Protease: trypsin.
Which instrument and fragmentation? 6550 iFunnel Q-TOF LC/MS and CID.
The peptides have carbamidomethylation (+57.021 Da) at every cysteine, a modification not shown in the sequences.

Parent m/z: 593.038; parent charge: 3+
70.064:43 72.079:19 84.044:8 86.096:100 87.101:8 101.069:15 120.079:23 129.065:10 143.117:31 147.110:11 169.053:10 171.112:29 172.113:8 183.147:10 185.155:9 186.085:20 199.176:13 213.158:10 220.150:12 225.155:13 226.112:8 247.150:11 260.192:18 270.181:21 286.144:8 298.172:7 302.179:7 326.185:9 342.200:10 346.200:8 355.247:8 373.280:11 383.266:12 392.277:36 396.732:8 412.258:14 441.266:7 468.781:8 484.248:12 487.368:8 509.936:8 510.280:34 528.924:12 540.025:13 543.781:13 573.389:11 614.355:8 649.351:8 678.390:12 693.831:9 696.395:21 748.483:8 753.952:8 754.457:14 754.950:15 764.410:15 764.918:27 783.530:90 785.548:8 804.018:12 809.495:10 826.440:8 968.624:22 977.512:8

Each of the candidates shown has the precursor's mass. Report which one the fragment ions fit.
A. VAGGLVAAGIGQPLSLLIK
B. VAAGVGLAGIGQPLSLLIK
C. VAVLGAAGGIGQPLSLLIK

VAVLGAAGGIGQPLSLLIK, choice C.

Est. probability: 99%
Peak annotations:
70.06,imm(P)
72.08,imm(V)
84.04,imm(Q-NH3)
86.10,imm(L/I)
87.10,imm(L/I) isotope
129.07,int GA
143.12,a2+
171.11,b2+
186.09,int GQ
213.16,int VL
260.19,y2+
270.18,b3+
298.17,int PLS
373.28,y3+
383.27,b4+
392.28,y7++
573.39,y5+
678.39,b9-H2O+
696.40,b9+
754.46,y16++
783.53,y7+
809.50,b10+
968.62,y9+